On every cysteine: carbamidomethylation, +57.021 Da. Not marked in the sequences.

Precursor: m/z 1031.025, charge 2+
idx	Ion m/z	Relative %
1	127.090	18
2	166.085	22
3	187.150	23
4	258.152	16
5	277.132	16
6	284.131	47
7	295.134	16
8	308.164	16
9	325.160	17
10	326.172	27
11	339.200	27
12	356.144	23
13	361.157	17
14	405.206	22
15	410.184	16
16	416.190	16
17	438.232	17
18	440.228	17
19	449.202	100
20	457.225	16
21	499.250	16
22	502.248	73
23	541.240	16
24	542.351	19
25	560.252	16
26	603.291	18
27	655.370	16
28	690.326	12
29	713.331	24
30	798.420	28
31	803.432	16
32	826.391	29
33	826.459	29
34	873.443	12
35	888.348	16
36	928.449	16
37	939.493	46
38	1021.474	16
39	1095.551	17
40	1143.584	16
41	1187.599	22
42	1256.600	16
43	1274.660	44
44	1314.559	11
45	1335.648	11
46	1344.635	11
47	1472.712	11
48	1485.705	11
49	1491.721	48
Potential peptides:
#1 HISFGGNLITFSPLQPGEF [90%]
Mods: none
Chemical formula: C97H141N23O27
Theoretical neutral mass: 2060.0367 Da
Matched intensity: 30%
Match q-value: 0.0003
Protein match: Disks large-associated protein 5 (DLGAP5, Q15398)
Residues: 828-846
Protein's organism: Homo sapiens
Observed mass: 2060.035 Da
Stretches of unproven order: H1-N7, P13-Q15, P16-G17
Peak annotations:
449.202 y4
939.493 b9
1274.660 b12
798.420 b15-NH3++
339.200 internal PLQ
713.331 b7
1187.599 b11
166.085 y1
295.134 y2
1021.474 y9

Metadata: The specimen is from Homo sapiens. Tryptic digest of 4 µg cell lysate injected directly onto a 2 m, 100 µm i.d. monolithic silica C18 capillary column; 8 h gradient at 500 nL/min; TripleTOF 5600. Recorded for this sample: strain: 201B7 induced pluripotent stem cell line (passage 32); material: cell lysate tryptic digest. Digestion of the proteins employed trypsin. What were the spectra measured on? TripleTOF 5600.